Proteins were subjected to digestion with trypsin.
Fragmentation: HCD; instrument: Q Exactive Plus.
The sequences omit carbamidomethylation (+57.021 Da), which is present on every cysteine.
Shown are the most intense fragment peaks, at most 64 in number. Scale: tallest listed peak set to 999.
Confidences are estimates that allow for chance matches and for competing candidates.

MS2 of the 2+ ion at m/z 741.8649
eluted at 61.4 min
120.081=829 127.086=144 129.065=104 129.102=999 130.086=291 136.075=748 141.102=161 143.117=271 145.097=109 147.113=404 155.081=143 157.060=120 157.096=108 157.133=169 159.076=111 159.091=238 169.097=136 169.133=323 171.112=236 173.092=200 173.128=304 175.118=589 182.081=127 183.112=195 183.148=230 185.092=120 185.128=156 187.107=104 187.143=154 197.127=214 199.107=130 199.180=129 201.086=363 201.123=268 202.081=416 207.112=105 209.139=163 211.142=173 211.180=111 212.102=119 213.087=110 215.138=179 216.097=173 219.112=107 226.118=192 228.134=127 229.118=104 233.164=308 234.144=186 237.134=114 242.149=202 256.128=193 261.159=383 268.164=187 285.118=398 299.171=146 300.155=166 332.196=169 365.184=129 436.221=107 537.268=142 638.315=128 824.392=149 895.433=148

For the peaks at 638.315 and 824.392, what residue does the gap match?
Gap: 186.077 | Match: tryptophan (W) | Residue mass: 186.079

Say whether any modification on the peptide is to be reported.
Negative.

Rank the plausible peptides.
SNTATLAWTTAMSK (0.99)

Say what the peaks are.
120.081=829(none) 127.086=144(none) 129.065=104(none) 129.102=999(y1-H2O) 130.086=291(y1-NH3) 136.075=748(none) 141.102=161(none) 143.117=271(none) 145.097=109(none) 147.113=404(y1) 155.081=143(none) 157.060=120(none) 157.096=108(none) 157.133=169(none) 159.076=111(none) 159.091=238(imm(W)) 169.097=136(none) 169.133=323(none) 171.112=236(none) 173.092=200(none) 173.128=304(none) 175.118=589(none) 182.081=127(none) 183.112=195(none) 183.148=230(none) 185.092=120(none) 185.128=156(none) 187.107=104(none) 187.143=154(none) 197.127=214(none) 199.107=130(none) 199.180=129(none) 201.086=363(none) 201.123=268(none) 202.081=416(b2) 207.112=105(none) 209.139=163(none) 211.142=173(none) 211.180=111(none) 212.102=119(none) 213.087=110(none) 215.138=179(none) 216.097=173(none) 219.112=107(none) 226.118=192(none) 228.134=127(none) 229.118=104(none) 233.164=308(none) 234.144=186(y2) 237.134=114(none) 242.149=202(none) 256.128=193(none) 261.159=383(none) 268.164=187(none) 285.118=398(b3-H2O) 299.171=146(none) 300.155=166(none) 332.196=169(none) 365.184=129(y3) 436.221=107(y4) 537.268=142(y5) 638.315=128(y6) 824.392=149(y7) 895.433=148(y8)

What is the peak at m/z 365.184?
Assignment for m/z 365.184: y3, i.e. the last 3 residues (MSK), charge 1+.

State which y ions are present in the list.
y1, y2, y3, y4, y5, y6, y7 and y8.

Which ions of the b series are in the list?
b2.